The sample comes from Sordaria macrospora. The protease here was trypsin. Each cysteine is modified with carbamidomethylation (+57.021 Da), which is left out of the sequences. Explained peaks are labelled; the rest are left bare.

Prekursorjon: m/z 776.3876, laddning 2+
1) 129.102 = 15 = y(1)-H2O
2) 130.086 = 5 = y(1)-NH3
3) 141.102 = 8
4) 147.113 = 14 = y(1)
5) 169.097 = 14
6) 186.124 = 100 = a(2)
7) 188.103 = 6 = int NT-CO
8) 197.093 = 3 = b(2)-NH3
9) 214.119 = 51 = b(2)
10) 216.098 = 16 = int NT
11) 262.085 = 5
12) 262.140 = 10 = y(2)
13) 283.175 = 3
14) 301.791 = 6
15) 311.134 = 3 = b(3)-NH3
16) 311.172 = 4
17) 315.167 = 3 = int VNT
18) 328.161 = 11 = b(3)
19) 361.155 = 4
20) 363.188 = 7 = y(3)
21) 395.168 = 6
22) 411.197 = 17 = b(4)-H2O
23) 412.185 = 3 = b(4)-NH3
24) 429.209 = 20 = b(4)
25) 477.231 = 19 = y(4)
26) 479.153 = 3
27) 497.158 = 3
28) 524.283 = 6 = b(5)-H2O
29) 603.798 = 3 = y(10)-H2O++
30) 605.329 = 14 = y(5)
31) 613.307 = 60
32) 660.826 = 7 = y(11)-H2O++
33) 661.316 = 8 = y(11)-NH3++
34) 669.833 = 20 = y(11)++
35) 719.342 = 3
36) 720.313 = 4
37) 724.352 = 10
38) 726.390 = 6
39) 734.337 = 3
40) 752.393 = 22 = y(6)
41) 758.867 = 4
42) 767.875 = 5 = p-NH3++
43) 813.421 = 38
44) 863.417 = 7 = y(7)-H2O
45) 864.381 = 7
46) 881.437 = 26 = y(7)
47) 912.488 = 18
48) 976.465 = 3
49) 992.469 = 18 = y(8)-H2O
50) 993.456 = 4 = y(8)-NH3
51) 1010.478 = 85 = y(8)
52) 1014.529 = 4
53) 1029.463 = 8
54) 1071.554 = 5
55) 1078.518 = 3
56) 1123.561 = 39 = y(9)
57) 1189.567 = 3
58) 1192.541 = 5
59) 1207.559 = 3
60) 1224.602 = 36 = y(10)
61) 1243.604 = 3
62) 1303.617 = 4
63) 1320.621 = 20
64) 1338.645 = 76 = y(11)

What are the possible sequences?
  NVNTIEEFKNTDK, probability 99%

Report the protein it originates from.
Ubiquitin-like modifier-activating enzyme ATG7 (SMACR_06539, A0A8S8ZXM5), residues 80 to 92 (not unique: other genes encoding it, 1).

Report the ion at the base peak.
m/z 186.124: a(2), the first 2 residues (NV), charge 1+, minus CO.